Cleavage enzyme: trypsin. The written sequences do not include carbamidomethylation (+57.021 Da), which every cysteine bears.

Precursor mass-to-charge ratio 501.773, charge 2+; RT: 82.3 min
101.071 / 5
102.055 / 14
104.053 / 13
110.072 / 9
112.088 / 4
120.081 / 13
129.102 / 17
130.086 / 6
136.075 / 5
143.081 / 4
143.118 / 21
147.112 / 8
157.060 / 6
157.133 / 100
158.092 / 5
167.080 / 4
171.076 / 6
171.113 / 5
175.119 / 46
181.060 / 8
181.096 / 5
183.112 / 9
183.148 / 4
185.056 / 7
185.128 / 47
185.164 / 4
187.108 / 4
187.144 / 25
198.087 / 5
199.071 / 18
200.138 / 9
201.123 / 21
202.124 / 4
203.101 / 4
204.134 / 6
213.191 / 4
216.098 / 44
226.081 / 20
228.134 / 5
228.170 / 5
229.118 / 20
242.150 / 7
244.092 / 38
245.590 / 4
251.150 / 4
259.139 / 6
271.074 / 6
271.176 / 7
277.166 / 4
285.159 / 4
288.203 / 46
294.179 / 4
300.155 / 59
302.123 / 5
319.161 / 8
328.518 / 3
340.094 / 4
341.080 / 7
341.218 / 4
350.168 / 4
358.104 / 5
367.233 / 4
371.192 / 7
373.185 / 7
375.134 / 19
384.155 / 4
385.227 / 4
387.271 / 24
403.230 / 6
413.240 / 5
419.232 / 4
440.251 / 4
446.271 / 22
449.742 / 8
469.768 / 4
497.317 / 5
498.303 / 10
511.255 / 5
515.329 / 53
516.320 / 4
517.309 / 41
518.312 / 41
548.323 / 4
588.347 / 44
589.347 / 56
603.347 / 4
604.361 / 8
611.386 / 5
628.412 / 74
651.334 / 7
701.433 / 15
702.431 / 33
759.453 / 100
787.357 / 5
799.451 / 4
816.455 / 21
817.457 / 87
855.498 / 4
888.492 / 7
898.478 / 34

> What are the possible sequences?
1. NEMLQVLR - 0.99

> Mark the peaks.
imm Q (101.071) | imm E (102.055) | imm M (104.053) | imm R-NH3 (112.088) | y1-NH3 (158.092) | y1 (175.119) | a2 (216.098) | b2-H2O (226.081) | b2 (244.092) | y2-NH3 (271.176) | y2 (288.203) | int. LQV (341.218) | b3-NH3 (358.104) | b3 (375.134) | y3 (387.271) | y4-H2O (497.317) | y4-NH3 (498.303) | y4 (515.329) | y5-NH3 (611.386) | y5 (628.412) | y6 (759.453) | y7 (888.492)
Likely also present: ALDLAAGITR (2+, m/z 500.79): b2 (185.128) | b3 (300.155) | b4 (413.240) | y4 (446.271) | y5 (517.309) | y6 (588.347) | y7 (701.433) | y8 (816.455)